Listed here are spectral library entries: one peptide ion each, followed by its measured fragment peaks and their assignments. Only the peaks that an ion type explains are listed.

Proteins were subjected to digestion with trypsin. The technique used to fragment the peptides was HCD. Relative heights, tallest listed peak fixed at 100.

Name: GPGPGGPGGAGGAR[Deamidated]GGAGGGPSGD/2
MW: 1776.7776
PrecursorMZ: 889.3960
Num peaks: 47
155.081 19 b2
157.097 27 int. PS-CO
167.081 14 int. PS-H2O
185.092 22 int. PS
212.103 10 b3
224.103 13 int. GPS-H2O
242.114 19 int. GPS
269.125 9 int. GPGG
278.098 9 y3
299.135 10 int. GGPS
357.140 16 y4-H2O
366.176 19 b5
375.150 100 y4
423.199 24 b6
432.172 54 y5
489.194 22 y6
528.202 9 y7-H2O
546.215 65 y7
577.270 12 b8
608.279 10 b17-NH3++
617.251 17 y8
634.294 8 b9
674.273 14 y9
687.321 21 b10-H2O
705.334 20 b10
731.294 68 y10
762.354 8 b11
785.854 8 b22-NH3++
794.372 8 b22++
794.867 11 b22++ iso1
801.361 14 b12-H2O
819.372 8 b12
871.357 16 y11-NH3
880.390 67 precursor-H2O++
1030.465 11 b14-NH3
1047.495 46 b14
1073.466 18 y14
1087.494 9 b15-NH3
1104.518 12 b15
1201.512 9 y16
1215.548 17 b17-NH3
1232.578 39 b17
1289.601 9 b18
1329.595 11 b19-NH3
1346.622 19 b19
1386.618 22 b20-NH3
1403.640 33 b20
How sure: highly likely, 90%